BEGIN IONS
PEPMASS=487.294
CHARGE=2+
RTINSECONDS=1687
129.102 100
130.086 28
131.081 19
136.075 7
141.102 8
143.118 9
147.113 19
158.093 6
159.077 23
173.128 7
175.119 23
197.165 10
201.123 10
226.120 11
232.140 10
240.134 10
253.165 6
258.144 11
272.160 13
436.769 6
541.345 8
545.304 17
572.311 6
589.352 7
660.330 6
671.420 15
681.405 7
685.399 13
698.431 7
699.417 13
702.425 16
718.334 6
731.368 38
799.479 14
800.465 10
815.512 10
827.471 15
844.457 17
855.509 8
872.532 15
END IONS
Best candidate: TGLLRGTQK
Confidence: 99%
Modified residues: none
Calculated mass: 972.5716 Da
Share of listed intensity explained: 62%
Bond coverage: 6 of 8
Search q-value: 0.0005
Precursor neutral mass: 972.573 Da
Ions assigned:
129.10: y1-H2O
130.09: y1-NH3
131.08: a2
147.11: y1
159.08: b2
258.14: y2-NH3
272.16: b3
436.77: y8^2
541.35: b5
572.31: y5-NH3
671.42: a7
681.41: b7-H2O
685.40: y6-NH3
699.42: b7
702.43: y6
799.48: a8
815.51: y7
827.47: b8
855.51: y8-NH3
872.53: y8

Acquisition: Experimental condition: material: conidial surface peptides (trypsin shaving); medium: potato dextrose agar. Protease: trypsin. The mass spectrometer used for acquisition was Q Exactive HF.